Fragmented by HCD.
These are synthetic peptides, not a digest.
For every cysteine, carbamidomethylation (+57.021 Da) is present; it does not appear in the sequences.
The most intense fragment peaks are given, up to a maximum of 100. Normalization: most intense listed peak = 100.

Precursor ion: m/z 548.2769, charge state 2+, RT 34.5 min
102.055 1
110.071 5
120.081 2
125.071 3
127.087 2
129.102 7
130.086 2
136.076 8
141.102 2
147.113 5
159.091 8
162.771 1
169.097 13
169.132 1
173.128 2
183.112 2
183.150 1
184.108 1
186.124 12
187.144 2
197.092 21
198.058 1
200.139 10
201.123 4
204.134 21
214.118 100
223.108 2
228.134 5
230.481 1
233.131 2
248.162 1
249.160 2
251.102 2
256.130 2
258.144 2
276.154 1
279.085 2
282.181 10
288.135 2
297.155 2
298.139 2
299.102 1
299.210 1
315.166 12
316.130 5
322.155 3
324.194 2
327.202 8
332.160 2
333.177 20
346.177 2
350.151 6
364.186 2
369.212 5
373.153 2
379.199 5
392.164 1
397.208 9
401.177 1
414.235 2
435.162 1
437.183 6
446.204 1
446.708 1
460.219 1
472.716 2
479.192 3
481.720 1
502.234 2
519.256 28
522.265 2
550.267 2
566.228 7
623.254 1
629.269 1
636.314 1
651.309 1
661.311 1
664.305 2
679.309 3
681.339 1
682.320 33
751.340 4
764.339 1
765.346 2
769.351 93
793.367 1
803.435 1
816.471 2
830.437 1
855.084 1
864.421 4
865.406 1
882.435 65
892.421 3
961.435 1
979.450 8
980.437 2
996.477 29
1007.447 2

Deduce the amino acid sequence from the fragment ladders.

The 2+ precursor ion, m/z 548.2769, has neutral mass 1094.539 Da.

y ions: C-terminus first, starting mass water plus a proton (19.018):
y1 147.113: +128.095 = K
y2 204.134: +57.021 = G
y3 333.177: +129.043 = E
y4 519.256: +186.079 = W
y5 682.320: +163.064 = Y
y6 769.351: +87.031 = S
y7 882.435: +113.084 = L/I
y8 996.477: +114.042 = N
Last y ion to whole peptide (MH+): 99.07 = V

b ions, from the N-terminus, starting at a proton (1.007):
b2 214.118: +213.111 = a gap, perhaps G + R, or N + V
b3 327.202: +113.084 = L/I
b4 414.235: +87.033 = S
b? 892.421: +478.186 = a gap, left open
From the last b ion to the whole peptide (MH+ - H2O): 185.11 = a gap, perhaps G + K

We match the spectrum to VNISYWEGK, calculated mass 1094.540 Da. Telling L from I takes more than these masses.

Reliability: very strong
Peak assignments:
214.118: b2
769.351: y6
882.435: y7
682.320: y5
996.477: y8
519.256: y4
204.134: y2
197.092: b2-NH3
333.177: y3
186.124: a2
315.166: y3-H2O
200.139: int. NI-CO
397.208: b4-NH3
136.076: immonium Y
159.091: immonium W
979.450: y8-NH3
327.202: b3
566.228: int. SYWE
129.102: y1-H2O
437.183: int. SYW
350.151: int. YW
147.113: y1
228.134: int. NI
316.130: int. WE
751.340: y6-H2O
201.123: int. IS
864.421: y7-H2O
892.421: b7
479.192: int. YWE
322.155: int. YW-CO
502.234: y4-NH3
130.086: y1-NH3
550.267: int. ISYW
346.177: int. ISY-H2O
251.102: int. SY
173.128: int. IS-CO
414.235: b4
364.186: int. ISY
223.108: int. SY-CO
664.305: y5-H2O
373.153: int. WEG
183.112: int. IS-H2O
288.135: int. WE-CO
102.055: immonium E
299.210: a3
865.406: y7-NH3